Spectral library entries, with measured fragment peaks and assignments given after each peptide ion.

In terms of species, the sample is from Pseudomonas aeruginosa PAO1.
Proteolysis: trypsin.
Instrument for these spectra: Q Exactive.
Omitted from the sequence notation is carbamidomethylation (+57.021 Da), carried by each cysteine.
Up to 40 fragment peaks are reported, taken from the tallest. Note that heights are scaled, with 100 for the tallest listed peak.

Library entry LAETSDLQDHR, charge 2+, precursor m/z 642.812
101.071 11 imm. Q
105.034 32
157.133 66 a2
175.119 38 y1
178.054 27
185.128 100 b2
213.087 8
239.971 64
257.984 9
267.966 8
312.178 66 y2
314.172 10 b3
427.205 11 y3
486.232 15 y8(2+)
528.790 26
541.749 11 y9-H2O(2+)
555.266 8 y4
586.269 13 y10(2+)
626.362 9
668.353 37 y5
716.423 12
783.375 13 y6
841.495 28
870.408 58 y7
912.526 14
971.456 66 y8
1046.164 9
1082.502 9
1100.510 27
1171.540 14 y10
Posterior probability: 99%